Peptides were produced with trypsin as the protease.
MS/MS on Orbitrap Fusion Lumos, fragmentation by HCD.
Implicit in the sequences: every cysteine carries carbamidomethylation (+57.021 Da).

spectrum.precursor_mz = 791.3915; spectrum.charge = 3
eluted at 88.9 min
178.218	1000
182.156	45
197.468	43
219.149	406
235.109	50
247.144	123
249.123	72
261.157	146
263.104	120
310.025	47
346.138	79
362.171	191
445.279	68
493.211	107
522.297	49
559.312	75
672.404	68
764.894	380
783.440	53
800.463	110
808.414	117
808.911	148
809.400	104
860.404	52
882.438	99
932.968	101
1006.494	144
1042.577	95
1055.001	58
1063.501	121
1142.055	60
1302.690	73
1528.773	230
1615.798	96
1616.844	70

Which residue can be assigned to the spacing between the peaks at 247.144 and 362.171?
Difference 115.027, in line with aspartate (D) (residue mass 115.027).

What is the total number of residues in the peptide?
Length: 19 residues.

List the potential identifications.
VFDFTFSPEEMK(gg)QLNALNK
Probability: 0.99

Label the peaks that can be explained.
m/z 219.149: a2
m/z 235.109: internal FS
m/z 247.144: b2
m/z 249.123: internal FT
m/z 261.157: y2
m/z 263.104: internal FD
m/z 362.171: b3
m/z 445.279: y4
m/z 559.312: y5
m/z 672.404: y6
m/z 764.894: y12++
m/z 783.440: y7-NH3
m/z 800.463: y7
m/z 808.414: y13++
m/z 808.911: y13++ isotope
m/z 1055.001: y17-NH3++
m/z 1063.501: y17++
m/z 1302.690: y10
m/z 1528.773: y12
m/z 1615.798: y13

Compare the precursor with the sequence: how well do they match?
The calculated m/z is 791.3912, so the error is +0.4 ppm.